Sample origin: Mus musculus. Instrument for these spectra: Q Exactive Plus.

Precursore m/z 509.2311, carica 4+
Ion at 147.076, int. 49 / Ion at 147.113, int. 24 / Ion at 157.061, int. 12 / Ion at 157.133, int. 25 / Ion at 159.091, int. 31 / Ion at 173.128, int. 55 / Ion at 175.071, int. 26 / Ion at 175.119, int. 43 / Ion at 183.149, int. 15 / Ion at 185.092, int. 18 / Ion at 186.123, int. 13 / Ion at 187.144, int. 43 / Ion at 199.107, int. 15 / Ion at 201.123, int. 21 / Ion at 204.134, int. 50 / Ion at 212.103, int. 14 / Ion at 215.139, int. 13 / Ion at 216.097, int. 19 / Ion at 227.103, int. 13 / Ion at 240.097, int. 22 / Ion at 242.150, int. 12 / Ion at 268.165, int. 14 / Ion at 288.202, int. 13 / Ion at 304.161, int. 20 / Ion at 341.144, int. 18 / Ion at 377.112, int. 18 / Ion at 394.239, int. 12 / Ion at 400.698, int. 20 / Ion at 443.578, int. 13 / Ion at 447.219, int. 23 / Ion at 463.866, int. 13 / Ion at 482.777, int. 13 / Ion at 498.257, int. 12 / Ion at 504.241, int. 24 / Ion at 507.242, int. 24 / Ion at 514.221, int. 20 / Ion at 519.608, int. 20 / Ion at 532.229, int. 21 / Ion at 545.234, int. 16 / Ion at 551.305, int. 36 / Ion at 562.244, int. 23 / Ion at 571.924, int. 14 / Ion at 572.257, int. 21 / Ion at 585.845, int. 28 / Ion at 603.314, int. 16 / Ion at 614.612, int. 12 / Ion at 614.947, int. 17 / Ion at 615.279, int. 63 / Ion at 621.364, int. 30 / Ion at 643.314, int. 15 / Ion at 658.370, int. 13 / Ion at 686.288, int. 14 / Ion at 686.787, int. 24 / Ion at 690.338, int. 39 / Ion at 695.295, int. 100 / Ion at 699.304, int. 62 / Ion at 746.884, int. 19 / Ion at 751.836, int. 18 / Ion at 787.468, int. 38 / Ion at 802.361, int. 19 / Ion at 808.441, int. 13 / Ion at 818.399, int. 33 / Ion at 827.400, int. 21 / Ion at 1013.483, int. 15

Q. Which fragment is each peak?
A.
m/z 147.113: y1
m/z 204.134: y2
m/z 447.219: y4
m/z 562.244: y5
m/z 699.304: y6
m/z 827.400: y7
m/z 1013.483: y8
m/z 507.242: y8^2+
m/z 615.279: y10^2+
m/z 695.295: y11^2+
m/z 463.866: y11^3+
m/z 751.836: y12^2+
m/z 802.361: y13^2+
m/z 175.071: b2
m/z 186.123: y2-18
m/z 686.288: y11-18^2+
m/z 686.787: y11-17^2+
m/z 157.061: b2-18
m/z 514.221: b5-18
m/z 147.076: a2
m/z 187.144: internal TL-28
m/z 215.139: internal TL
m/z 216.097: internal SQ
m/z 377.112: internal C(cam)SE
m/z 159.091: imm(W)

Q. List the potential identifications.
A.
* SSQQTLC(cam)SEWKHDNEGK (confident)

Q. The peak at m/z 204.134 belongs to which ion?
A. The annotation at m/z 204.134 is y2, which stands for the last 2 residues (GK), charge 1+.

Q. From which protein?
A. A-kinase anchor protein 17B (Akap17b, A2A3V1), residues 774 to 790.

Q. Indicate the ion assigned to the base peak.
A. m/z 695.295 is y11^2+: the last 11 residues (CSEWKHDNEGK), charge 2+.